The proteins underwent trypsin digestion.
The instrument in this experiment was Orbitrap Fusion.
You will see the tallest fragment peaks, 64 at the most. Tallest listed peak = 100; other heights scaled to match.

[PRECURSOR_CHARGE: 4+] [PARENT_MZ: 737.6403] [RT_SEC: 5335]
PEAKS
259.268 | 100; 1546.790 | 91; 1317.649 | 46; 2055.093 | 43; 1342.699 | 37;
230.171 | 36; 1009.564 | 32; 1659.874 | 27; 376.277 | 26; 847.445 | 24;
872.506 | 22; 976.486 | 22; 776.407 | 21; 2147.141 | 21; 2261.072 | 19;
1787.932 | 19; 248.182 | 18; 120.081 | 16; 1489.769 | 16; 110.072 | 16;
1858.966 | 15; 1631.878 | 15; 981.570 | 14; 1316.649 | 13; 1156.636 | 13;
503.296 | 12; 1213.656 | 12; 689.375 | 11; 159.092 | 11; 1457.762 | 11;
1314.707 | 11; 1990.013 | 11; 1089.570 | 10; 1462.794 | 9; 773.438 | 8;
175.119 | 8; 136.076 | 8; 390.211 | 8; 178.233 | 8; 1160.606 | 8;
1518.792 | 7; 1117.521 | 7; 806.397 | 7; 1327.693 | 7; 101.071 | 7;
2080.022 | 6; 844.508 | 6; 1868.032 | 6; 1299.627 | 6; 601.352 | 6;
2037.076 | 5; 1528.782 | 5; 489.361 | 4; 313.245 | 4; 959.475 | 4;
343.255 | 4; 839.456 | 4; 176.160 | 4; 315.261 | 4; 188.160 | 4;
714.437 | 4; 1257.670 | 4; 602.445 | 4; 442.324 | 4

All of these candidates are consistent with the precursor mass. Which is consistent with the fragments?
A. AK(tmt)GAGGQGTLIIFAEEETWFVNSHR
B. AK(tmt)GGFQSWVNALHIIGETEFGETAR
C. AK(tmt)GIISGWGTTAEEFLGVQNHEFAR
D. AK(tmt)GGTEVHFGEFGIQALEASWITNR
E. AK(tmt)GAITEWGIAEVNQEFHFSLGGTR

D; AK(tmt)GGTEVHFGEFGIQALEASWITNR.

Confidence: very strong, 99%
Fragment matches:
- y1, 175.119
- y3, 390.211
- y4, 503.296
- y5, 689.375
- y6, 776.407
- y7, 847.445
- y8, 976.486
- y9, 1089.570
- y10, 1160.606
- b6, 773.438
- b7, 872.506
- b8, 1009.564
- b9, 1156.636
- b10, 1213.656
- b11, 1342.699
- b12, 1489.769
- b13, 1546.790
- b14, 1659.874
- b15, 1787.932
- b16, 1858.966
- b13-H2O, 1528.782
- a7, 844.508
- a8, 981.570
- a11, 1314.707
- a13, 1518.792
- a14, 1631.878
- imm Q, 101.071
- imm H, 110.072
- imm F, 120.081
- imm W, 159.092
- whole tag, 230.171